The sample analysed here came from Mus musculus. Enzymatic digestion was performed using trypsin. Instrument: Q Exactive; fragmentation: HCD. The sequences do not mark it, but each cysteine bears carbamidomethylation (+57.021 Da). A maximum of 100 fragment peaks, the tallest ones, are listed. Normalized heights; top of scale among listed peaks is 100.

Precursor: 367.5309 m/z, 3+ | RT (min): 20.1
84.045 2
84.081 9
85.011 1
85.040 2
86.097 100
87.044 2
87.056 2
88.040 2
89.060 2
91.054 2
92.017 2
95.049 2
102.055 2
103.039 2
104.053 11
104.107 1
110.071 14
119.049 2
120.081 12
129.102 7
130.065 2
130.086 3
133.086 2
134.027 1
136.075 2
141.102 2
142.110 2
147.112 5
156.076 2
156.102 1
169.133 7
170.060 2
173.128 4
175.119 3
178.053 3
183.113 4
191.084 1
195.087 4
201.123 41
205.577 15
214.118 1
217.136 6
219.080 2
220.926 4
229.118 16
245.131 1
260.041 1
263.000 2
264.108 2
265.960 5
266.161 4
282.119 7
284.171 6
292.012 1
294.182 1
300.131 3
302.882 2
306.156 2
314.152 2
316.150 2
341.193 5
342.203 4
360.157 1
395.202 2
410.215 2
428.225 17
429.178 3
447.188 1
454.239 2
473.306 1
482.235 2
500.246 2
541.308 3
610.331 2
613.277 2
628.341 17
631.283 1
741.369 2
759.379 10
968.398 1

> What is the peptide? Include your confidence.
IDLMSISGHK - high, 99%

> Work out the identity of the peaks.
84.081 Imm-K-NH3
86.097 Imm-L/I
88.040 Imm-D
104.053 Imm-M
110.071 Imm-H
129.102 y1-H2O
130.086 y1-NH3
147.112 y1
191.084 MS-CO internal
195.087 GH internal
201.123 a2
217.136 LM-CO internal
219.080 MS internal
229.118 b2
245.131 LM internal
264.108 SGH-H2O internal
266.161 y2-H2O
282.119 SGH internal
284.171 y2
341.193 y3
342.203 b3
360.157 DLM internal
395.202 ISGH internal
410.215 y4-H2O
428.225 y4
447.188 DLMS internal
541.308 y5
610.331 y6-H2O
628.341 y6
741.369 y7-H2O
759.379 y7